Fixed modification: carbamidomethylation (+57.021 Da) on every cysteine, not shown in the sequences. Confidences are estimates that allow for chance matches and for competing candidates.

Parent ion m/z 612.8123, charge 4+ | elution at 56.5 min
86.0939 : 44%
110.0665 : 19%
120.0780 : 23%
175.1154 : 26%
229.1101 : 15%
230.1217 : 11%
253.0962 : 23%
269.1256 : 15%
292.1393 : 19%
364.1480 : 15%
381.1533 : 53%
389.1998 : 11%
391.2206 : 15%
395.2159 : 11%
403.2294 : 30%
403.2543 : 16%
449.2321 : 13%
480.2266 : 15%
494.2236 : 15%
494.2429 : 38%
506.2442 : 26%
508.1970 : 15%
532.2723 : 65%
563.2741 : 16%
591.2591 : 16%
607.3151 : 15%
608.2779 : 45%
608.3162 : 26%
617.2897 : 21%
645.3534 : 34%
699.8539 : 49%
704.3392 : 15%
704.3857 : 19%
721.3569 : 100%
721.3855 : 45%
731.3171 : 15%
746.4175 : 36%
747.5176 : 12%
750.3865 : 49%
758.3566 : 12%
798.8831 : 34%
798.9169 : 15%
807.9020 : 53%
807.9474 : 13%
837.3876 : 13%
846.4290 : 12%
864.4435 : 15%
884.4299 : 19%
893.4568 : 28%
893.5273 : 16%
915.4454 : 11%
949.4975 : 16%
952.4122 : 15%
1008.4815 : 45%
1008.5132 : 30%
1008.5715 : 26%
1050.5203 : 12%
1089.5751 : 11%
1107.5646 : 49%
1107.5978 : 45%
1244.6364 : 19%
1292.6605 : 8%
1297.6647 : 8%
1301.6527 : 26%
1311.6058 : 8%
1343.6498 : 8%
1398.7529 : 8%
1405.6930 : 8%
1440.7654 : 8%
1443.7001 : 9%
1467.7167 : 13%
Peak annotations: 175.1154 -> y1, 403.2294 -> y3, 532.2723 -> y4, 645.3534 -> y5, 746.4175 -> y6, 893.4568 -> y7, 1008.5132 -> y8, 1107.5646 -> y9, 1244.6364 -> y10, 1301.6527 -> y11, 1398.7529 -> y12, 699.8539 -> y12++, 750.3865 -> y13++, 807.9020 -> y14++, 864.4435 -> y15++, 253.0962 -> b2, 381.1533 -> b3, 494.2429 -> b4, 608.2779 -> b5, 721.3569 -> b6, 949.4975 -> b8, 1050.5203 -> b9, 1440.7654 -> b13, 1089.5751 -> y9-H2O, 798.8831 -> y14-H2O++, 591.2591 -> b5-NH3, 704.3392 -> b6-NH3, 608.3162 -> precursor-H2O++++, 292.1393 -> int PGH, 364.1480 -> int DFT, 506.2442 -> int PGHVD, 86.0939 -> imm(L/I), 120.0780 -> imm(F)
Proposed peptide: DHQINLIDTPGHVDFTIEVER
Probability correct: 99%
Modified residues: none; Formula: C107H166N30O36; Calculated mass: 2447.2081 Da; Share of listed intensity explained: 63%; Backbone bonds with an ion: 18 of 20; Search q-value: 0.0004; Protein match: Elongation factor G (fusA, P56002); Protein positions: 74-94; Neutral mass: 2447.220 Da; Order not shown by the fragments: D1-H2, V19-E20

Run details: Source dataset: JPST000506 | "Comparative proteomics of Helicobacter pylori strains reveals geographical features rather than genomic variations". Sample conditions: organism: Helicobacter pylori. Protease: trypsin.